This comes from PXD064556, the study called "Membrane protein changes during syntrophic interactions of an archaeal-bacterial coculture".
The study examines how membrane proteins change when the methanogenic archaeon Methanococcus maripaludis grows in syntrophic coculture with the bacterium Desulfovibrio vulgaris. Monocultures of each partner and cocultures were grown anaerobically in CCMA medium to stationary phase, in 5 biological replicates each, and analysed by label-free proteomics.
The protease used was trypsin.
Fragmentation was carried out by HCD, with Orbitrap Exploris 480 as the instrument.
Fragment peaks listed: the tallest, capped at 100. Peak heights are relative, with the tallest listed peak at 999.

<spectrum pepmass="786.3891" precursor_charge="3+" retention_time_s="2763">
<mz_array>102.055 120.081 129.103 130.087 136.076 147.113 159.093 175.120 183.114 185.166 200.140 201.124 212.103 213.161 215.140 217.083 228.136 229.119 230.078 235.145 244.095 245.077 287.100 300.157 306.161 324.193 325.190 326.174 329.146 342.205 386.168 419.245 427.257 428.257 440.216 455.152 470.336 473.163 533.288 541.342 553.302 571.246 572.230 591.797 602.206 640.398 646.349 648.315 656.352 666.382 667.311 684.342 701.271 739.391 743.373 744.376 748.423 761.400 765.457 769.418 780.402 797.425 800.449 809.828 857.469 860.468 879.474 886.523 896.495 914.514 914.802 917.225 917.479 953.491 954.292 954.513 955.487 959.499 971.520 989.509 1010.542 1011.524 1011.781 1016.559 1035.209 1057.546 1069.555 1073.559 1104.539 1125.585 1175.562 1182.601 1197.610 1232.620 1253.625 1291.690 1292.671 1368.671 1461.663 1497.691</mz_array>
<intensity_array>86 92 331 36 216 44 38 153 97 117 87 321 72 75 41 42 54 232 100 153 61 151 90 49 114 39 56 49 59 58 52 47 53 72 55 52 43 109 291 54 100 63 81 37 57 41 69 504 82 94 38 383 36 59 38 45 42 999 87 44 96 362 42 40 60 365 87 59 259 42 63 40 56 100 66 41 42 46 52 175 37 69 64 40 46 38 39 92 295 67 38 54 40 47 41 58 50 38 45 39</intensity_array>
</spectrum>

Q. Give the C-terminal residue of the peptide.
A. R = arginine.

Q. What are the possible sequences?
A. MPVENIIVGGDGADEVIDNIMR (confidence 99%)

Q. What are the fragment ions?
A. 175.120 y1 +R | 306.161 y2 +M | 419.245 y3 +I | 533.288 y4 +N | 648.315 y5 +D | 761.400 y6 +I | 860.468 y7 +V | 989.509 y8 +E | 1104.539 y9 +D | 1461.663 y14 | 684.342 b6 | 797.425 b7 +I | 896.495 b8 +V | 1010.542 b10 +GG | 1253.625 b13 +DGA | 1497.691 b15 +DE | 744.376 y6-NH3 | 667.311 b6-NH3 | 780.402 b7-NH3 | 879.474 b8-NH3 | 185.166 int. IV-CO | 200.140 int. NI-CO | 201.124 int. VE-CO | 213.161 int. IV | 217.083 int. DE-CO | 228.136 int. NI | 229.119 int. VE | 230.078 int. DN | 244.095 int. EN | 245.077 int. DE | 287.100 int. GGDG | 324.193 int. EVI-H2O | 326.174 int. PVE | 329.146 int. VGGD | 342.205 int. EVI | 440.216 int. PVEN | 553.302 int. PVENI | 666.382 int. PVENII | 102.055 E immonium

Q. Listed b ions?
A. b6, b7, b8, b10, b13 and b15.

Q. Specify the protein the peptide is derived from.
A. Histidinol-phosphate aminotransferase (hisC, P61003, Methanococcus maripaludis), residues 85 to 106.

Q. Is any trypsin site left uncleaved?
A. It has none.

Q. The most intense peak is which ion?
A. Assignment for m/z 761.400: y6, i.e. the last 6 residues (IDNIMR), charge 1+.